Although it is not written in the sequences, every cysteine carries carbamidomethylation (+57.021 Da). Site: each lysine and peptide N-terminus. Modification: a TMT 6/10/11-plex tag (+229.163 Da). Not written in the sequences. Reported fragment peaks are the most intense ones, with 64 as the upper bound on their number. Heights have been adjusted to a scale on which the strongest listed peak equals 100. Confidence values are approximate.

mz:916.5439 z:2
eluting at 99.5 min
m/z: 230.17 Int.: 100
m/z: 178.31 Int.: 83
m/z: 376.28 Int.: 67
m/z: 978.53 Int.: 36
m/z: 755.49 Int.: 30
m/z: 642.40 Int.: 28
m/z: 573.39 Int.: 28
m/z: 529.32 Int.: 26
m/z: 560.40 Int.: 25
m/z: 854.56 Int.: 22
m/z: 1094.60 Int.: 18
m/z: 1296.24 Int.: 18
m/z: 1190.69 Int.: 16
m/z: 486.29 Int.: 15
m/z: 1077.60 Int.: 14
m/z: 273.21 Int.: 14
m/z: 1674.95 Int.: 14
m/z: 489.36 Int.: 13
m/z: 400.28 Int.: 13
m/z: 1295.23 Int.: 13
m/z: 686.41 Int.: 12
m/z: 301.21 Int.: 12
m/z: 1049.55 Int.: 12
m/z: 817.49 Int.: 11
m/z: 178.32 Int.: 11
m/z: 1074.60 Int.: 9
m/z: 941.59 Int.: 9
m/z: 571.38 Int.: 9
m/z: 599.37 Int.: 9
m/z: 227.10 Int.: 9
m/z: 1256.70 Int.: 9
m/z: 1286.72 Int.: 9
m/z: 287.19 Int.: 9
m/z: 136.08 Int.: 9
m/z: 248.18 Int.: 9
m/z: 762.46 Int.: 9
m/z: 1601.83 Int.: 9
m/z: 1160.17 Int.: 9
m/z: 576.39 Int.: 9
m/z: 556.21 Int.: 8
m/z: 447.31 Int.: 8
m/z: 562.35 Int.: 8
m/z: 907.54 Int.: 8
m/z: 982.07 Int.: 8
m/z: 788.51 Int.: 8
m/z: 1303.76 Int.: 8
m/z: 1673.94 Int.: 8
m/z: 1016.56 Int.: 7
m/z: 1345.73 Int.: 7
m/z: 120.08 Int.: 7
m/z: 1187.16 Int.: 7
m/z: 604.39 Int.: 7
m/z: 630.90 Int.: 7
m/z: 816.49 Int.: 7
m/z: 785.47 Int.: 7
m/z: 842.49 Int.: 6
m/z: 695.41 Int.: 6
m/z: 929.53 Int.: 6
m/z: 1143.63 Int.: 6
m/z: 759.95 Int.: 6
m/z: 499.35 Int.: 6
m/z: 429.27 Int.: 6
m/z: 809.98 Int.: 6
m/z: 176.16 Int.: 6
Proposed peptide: GLELLVSEGESIK (prob. 99%)
Precursor mass error: +1.3 ppm | Matched intensity: 45% | Bonds covered: 11 of 12 | Neutral mass: 1831.073 Da | Stretches of unproven order: G9-E10
Annotation: cleaved tag (230.17); b1 (287.19); y1 (376.28); b2 (400.28); y2 (489.36); b3 (529.32); y3 (576.39); b4 (642.40); b5 (755.49); y5 (762.46); b6 (854.56); precursor-H2O++ (907.54); b7 (941.59); y7 (978.53); y8 (1077.60); y9 (1190.69); b10 (1256.70); y10 (1303.76)

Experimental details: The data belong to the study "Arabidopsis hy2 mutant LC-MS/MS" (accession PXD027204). Taxonomy: Arabidopsis thaliana. The sample: strain: Col-4; material: seedlings; genotype: wild type; medium: half-strength Murashige and Skoog, 1% sucrose, agar; fraction: 5. Proteins were subjected to digestion with trypsin. Fragment spectra were generated by HCD and measured on Orbitrap Fusion Lumos.